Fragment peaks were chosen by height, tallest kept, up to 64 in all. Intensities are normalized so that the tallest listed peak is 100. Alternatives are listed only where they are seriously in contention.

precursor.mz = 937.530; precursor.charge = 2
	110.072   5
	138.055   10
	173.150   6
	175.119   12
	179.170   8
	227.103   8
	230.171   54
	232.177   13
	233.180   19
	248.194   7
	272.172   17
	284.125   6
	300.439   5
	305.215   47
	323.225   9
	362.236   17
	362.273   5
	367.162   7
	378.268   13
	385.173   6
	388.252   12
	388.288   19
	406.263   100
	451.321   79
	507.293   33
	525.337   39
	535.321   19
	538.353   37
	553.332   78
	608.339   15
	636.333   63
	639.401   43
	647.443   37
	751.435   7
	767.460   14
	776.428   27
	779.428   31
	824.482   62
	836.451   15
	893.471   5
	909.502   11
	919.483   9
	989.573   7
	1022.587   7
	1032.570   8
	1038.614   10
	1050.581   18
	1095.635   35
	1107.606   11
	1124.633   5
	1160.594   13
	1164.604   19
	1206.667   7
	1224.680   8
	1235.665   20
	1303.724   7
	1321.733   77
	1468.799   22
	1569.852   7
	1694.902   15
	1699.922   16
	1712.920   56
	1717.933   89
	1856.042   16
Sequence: [+304.2071]-TFPEGTLGQTSK[+304.2071]
Confidence in the match: secure
Mods: a TMTpro tag on the N-terminus and a TMTpro tag on K12; Calculated monoisotopic mass: 1873.0442 Da; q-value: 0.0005; Protein: GRB2-associated-binding protein 1 (GAB1, Q13480); Position in protein: 322-333
Ions assigned:
	110.072   5 n/a
	138.055   10 n/a
	173.150   6 n/a
	175.119   12 n/a
	179.170   8 n/a
	227.103   8 int(PE)
	230.171   54 n/a
	232.177   13 n/a
	233.180   19 n/a
	248.194   7 n/a
	272.172   17 n/a
	284.125   6 int(PEG)
	300.439   5 n/a
	305.215   47 cleaved tag
	323.225   9 n/a
	362.236   17 n/a
	362.273   5 n/a
	367.162   7 n/a
	378.268   13 a1
	385.173   6 int(PEGT)
	388.252   12 n/a
	388.288   19 n/a
	406.263   100 b1
	451.321   79 y1
	507.293   33 n/a
	525.337   39 a2
	535.321   19 b2-H2O
	538.353   37 y2
	553.332   78 b2
	608.339   15 n/a
	636.333   63 n/a
	639.401   43 y3
	647.443   37 n/a
	751.435   7 a4
	767.460   14 y4
	776.428   27 n/a
	779.428   31 b4
	824.482   62 y5
	836.451   15 b5
	893.471   5 n/a
	909.502   11 n/a
	919.483   9 b6-H2O
	989.573   7 n/a
	1022.587   7 a7
	1032.570   8 b7-H2O
	1038.614   10 y7
	1050.581   18 b7
	1095.635   35 y8
	1107.606   11 b8
	1124.633   5 n/a
	1160.594   13 n/a
	1164.604   19 n/a
	1206.667   7 y9-H2O
	1224.680   8 y9
	1235.665   20 b9
	1303.724   7 y10-H2O
	1321.733   77 y10
	1468.799   22 y11
	1569.852   7 n/a
	1694.902   15 n/a
	1699.922   16 n/a
	1712.920   56 n/a
	1717.933   89 n/a
	1856.042   16 n/a

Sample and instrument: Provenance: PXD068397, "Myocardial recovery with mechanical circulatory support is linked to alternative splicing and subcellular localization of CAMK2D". Species of origin: Homo sapiens. Proteins were digested with trypsin. The experiment used Q Exactive HF-X as its mass spectrometer. Fragment peaks have been charge-reduced to 1+ wherever their charge could be determined.